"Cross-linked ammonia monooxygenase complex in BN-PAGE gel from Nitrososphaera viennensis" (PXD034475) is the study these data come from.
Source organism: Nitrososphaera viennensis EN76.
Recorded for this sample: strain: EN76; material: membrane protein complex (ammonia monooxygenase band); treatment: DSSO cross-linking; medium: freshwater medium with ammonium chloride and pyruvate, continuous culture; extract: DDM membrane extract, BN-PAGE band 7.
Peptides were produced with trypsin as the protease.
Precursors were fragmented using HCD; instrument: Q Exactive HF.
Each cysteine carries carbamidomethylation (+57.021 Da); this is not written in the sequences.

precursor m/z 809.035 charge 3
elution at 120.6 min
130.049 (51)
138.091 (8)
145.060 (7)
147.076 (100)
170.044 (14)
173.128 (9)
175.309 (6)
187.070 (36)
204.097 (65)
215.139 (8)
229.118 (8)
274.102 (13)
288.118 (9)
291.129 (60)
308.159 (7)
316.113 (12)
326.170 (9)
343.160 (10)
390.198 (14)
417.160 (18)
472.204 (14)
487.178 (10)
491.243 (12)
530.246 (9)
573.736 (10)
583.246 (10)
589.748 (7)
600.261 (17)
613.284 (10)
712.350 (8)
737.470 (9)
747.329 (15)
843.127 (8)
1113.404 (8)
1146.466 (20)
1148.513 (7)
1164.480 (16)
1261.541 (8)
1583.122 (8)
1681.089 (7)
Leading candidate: IDNEQFSDNTLQTGEELTVSGQ
Match confidence: 99%
Not ruled out: none
Mods: none
Chemical formula: C100H157N27O43
Calculated mass: 2424.0929 Da
Cleavages seen: 11 of 21
Source protein: Ammonia monooxygenase subunit B (amoB, A0A060HVN7)
Location: 44-65
Neutral mass: 2424.083 Da
Cleavage: one end was not made by the enzyme
Residues whose order the peaks leave open: I1-D2, S7-T10, L11-L17
What each peak is: y1 = 147.076; y2 = 204.097; y3 = 291.129; y4 = 390.198; y5 = 491.243; b2 = 229.118; b3 = 343.160; b4 = 472.204; b5 = 600.261; b6 = 747.329; b10 = 1164.480; y1-NH3 = 130.049; y2-NH3 = 187.070; y3-NH3 = 274.102; b10-H2O = 1146.466; internal SG = 145.060; internal TL = 215.139; internal TGE = 288.118; internal GEE = 316.113; internal TGEE = 417.160; internal DNEQ = 487.178